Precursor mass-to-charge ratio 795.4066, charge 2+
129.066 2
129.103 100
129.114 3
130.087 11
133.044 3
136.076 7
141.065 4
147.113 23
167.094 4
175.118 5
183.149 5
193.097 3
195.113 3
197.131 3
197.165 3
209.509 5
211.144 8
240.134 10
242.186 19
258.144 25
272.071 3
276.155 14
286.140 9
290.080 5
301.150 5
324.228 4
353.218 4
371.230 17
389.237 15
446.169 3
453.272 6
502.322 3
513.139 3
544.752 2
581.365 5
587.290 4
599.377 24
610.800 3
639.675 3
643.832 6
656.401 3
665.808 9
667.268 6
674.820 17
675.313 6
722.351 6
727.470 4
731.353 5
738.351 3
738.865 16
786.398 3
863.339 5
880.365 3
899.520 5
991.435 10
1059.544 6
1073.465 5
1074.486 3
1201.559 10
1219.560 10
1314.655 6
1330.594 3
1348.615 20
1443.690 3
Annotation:
147.113 → y1
276.155 → y2
389.237 → y3
502.322 → y4
599.377 → y5
727.470 → y6
899.520 → y7
1059.544 → y8
1219.560 → y9
1348.615 → y10
674.820 → y10 2+
738.865 → y11 2+
242.186 → b2
371.230 → b3
863.339 → b6
991.435 → b7
544.752 → b8 2+
1201.559 → b9
1314.655 → b10
1443.690 → b11
722.351 → b11 2+
129.103 → y1-H2O
130.087 → y1-NH3
258.144 → y2-H2O
581.365 → y5-H2O
1330.594 → y10-H2O
665.808 → y10-H2O 2+
353.218 → b3-H2O
786.398 → prec-H2O 2+
183.149 → internal-PL-CO
211.144 → internal-PL
272.071 → internal-EC(cam)-H2O
290.080 → internal-EC(cam)
301.150 → internal-D(cam)K
324.228 → internal-PLL
453.272 → internal-PLLE
133.044 → imm(C(cam))
What it could be:
#1 LKEC(cam)C(cam)D(cam)KPLLEK	0.90
Mods: carbamidomethylation on C4, carbamidomethylation on C5 and carbamidomethylation on D6
Molecular formula: C67H116N18O22S2
Calculated monoisotopic mass: 1588.7953 Da
Explained intensity: 79%
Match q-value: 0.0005
Source protein: Albumin (ALB, P02769)
Organism: Bos taurus

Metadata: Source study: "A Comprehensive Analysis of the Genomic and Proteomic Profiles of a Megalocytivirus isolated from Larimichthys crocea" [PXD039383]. Taxon: Megalocytivirus sp. The proteins had been digested by trypsin. Peptides were fragmented with HCD and the spectra were recorded on Q Exactive HF.